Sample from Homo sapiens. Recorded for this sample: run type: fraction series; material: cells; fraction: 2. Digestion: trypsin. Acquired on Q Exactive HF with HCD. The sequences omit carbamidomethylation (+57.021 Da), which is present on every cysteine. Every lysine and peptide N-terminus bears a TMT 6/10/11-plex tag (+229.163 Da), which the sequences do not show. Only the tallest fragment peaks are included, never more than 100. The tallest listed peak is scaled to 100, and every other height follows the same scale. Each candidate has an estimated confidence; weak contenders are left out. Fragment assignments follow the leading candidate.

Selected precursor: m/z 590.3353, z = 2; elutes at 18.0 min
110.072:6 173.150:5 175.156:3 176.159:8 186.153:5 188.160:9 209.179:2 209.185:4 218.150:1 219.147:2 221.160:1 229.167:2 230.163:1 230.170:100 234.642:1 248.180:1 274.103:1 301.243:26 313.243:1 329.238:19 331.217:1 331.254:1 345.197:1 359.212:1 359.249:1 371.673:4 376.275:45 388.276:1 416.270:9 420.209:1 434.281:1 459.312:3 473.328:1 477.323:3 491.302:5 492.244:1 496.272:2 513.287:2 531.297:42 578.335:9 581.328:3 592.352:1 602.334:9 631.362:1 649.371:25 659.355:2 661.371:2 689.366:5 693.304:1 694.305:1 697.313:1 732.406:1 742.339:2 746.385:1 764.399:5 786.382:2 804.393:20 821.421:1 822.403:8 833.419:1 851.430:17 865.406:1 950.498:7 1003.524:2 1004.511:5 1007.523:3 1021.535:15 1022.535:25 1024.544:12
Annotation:
mz,ion
230.170,tag ion
376.275,y1
531.297,b3
301.243,a1
649.371,y4
804.393,b6
329.238,b1
851.430,y6
578.335,y3
602.334,b4
416.270,b2
491.302,y2
689.366,b5
764.399,y5
581.328,precursor-H2O++
786.382,b6-H2O
661.371,a5
513.287,b3-H2O
833.419,y6-H2O
388.276,a2
746.385,y5-H2O
359.249,y1-NH3
631.362,y4-H2O
274.103,int(SDA)
Potential peptides:
1. VSDASDK (confidence 99%)
Modified residues: only the fixed ones
Monoisotopic mass: 1178.6549 Da
Precursor mass error: +1.0 ppm
Bonds covered: 6 of 6
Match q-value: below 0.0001
Source protein: Laminin subunit gamma-2 (LAMC2, Q13753)
Residues: 983-989
Taxon: Homo sapiens